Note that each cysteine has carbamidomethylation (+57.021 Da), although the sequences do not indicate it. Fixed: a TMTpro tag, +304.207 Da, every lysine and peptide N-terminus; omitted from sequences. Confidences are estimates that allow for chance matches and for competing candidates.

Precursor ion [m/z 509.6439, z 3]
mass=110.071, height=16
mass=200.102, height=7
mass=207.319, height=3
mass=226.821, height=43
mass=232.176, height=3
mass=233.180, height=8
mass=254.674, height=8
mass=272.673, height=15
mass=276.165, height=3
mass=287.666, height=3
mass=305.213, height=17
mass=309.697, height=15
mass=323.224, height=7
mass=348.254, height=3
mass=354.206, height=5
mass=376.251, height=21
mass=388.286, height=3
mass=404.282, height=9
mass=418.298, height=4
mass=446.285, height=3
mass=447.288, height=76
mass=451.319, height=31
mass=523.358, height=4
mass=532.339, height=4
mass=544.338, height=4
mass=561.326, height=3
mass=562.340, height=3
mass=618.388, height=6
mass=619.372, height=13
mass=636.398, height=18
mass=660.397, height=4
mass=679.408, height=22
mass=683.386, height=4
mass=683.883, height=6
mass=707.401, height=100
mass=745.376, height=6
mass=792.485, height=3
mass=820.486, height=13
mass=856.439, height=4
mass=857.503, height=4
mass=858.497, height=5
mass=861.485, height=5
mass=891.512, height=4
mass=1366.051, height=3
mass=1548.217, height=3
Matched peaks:
mz,ion
451.319,y1
254.674,y2++
636.398,y3
376.251,b1
447.288,b2
544.338,b3
707.401,b4
820.486,b5
618.388,y3-H2O
619.372,y3-NH3
348.254,a1
679.408,a4
200.102,AQ internal
305.213,tag ion
Call: AAPYLAQGK (99%)
Modifications: only the fixed ones | Elemental formula: C58[13C]14H117N13[15N]4O18 | Calculated monoisotopic mass: 1525.9114 Da | Intensity explained: 62% | Bond coverage: 8 of 8 | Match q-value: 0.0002 | Protein: EcxA zinc-binding domain-containing protein (Bd1841, Q6MM07) | Precursor neutral mass: 1525.910 Da | Residues the ladder does not order: none

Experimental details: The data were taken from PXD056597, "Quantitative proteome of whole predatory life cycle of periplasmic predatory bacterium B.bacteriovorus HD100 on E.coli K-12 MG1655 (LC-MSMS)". Species: Bdellovibrio bacteriovorus HD100. Experimental condition: strain: HD100 and K-12 MG1655; material: cell pellet; genotype: wild type; medium: Ca/HEPES buffer. Digestion enzyme: trypsin. The measurements were made on Orbitrap Fusion Lumos.